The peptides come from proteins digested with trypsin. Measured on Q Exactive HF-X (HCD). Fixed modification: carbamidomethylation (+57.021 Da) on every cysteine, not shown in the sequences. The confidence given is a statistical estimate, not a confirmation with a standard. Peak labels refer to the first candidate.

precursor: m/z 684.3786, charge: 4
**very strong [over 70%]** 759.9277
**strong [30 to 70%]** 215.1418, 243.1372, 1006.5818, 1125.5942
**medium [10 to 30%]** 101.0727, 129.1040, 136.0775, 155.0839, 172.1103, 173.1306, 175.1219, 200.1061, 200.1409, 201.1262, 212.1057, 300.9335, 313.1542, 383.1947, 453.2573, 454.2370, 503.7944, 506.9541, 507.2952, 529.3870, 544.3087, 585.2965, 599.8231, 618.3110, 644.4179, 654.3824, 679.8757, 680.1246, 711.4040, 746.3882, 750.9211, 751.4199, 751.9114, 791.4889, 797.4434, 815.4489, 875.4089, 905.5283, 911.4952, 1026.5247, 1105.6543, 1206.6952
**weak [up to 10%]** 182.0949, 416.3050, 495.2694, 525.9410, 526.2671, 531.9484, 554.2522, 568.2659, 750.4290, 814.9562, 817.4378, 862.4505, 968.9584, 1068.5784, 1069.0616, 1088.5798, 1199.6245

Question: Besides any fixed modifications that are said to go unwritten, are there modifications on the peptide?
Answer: Negative.

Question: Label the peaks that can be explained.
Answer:
y1 +R: 175.12
y3 +LK: 416.31
y4 +I: 529.39
y5 +D: 644.42
y6 +F: 791.49
y7 +N: 905.53
y8 +T: 1006.58
y8++: 503.79
y9 +V: 1105.65
y10 +T: 1206.70
y11++ +T: 654.38
y12++ +N: 711.40
y13++ +P: 759.93
y13+++: 506.95
y19++: 1068.58
b2 +QA: 200.11
b11: 1088.58
y3-NH3++: 200.14
y13-H2O++: 750.92
y13-NH3++: 751.42
y14-H2O++: 814.96
y14-NH3++: 815.45
b2-H2O: 182.09
b4-NH3: 383.19
b5-H2O: 453.26
b5-NH3: 454.24
b8-NH3: 750.43
b12-NH3: 1199.62
b12-H2O++: 599.82
a1: 101.07
a2: 172.11
prec-H2O++++: 679.88
prec-NH3++++: 680.12
int TV-CO: 173.13
int TV: 201.13
int PN: 212.11
int PNT: 313.15
imm(Y): 136.08

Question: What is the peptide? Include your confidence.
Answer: QATVAKPAYSAQPNTTVTNFDILKR (confidence 99%)

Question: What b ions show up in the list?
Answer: b2 and b11.

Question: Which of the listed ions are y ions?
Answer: y1, y3, y4, y5, y6, y7, y8, y9, y10, y11, y12, y13 and y19.

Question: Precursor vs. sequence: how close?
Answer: The calculated m/z is 684.3685, so the error is +14.7 ppm.